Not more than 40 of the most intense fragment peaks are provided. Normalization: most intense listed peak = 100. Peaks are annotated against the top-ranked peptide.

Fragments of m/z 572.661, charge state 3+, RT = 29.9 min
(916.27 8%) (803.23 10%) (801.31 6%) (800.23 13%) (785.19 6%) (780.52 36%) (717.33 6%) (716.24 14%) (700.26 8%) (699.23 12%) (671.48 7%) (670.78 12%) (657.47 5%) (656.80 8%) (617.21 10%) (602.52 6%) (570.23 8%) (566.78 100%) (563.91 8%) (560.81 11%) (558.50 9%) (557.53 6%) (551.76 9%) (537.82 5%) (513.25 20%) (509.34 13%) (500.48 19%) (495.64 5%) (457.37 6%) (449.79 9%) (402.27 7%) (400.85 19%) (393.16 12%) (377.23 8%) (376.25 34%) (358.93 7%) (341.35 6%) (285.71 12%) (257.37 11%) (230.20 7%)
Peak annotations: y1 = 376.25, y2 = 513.25, y2 2+ = 257.37, y3 = 570.23, y3 2+ = 285.71, y4 = 699.23, y5 = 800.23, y5 2+ = 400.85, y6 2+ = 457.37, b4 = 617.21, b5 = 716.24, b6 = 803.23, b6 2+ = 402.27, b7 = 916.27, b8 2+ = 509.34, b10 2+ = 602.52, b11 2+ = 670.78, b6-H2O = 785.19, b6-H2O 2+ = 393.16, b7-H2O 2+ = 449.79, y7 2+ or b8-H2O 2+ = 500.48, precursor-H2O 3+ = 566.78, y1 isotope = 377.23, b5 isotope = 717.33, y5 isotope = 801.31
Candidate: (+229.16)-TSAQVSLTEGHK(+229.16) [99%]
Modifications: a TMT 6/10/11-plex tag on the N-terminus and a TMT 6/10/11-plex tag on K12
Elemental formula: C68[13C]8H128N18[15N]2O24
Theoretical neutral mass: 1714.9619 Da
Explained intensity: 74%
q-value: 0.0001
Source protein: von Willebrand factor A domain-containing protein 5A (Vwa5a, Q99KC8)
Residues: 212-223
Organism: Mus musculus
Precursor neutral mass: 1714.961 Da
Stretches of unproven order: T1-Q4

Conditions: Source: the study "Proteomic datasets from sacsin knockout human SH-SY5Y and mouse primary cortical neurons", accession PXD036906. Sample: Mus musculus. The digesting enzyme was trypsin. The experiment used CID for fragmentation. MS2 resolution: low (0.5 m/z tolerance).